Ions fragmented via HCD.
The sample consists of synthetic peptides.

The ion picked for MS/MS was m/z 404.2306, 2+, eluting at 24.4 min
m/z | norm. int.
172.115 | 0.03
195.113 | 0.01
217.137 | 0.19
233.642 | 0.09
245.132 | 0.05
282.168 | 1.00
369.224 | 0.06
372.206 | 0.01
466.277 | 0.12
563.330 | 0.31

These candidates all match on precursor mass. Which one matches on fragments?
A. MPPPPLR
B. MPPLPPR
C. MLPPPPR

It's C: MLPPPPR.

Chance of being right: 95%
Fragment ions:
282.168  y5++
563.330  y5
217.137  a2
466.277  y4
233.642  y4++
369.224  y3
245.132  b2
195.113  internal PP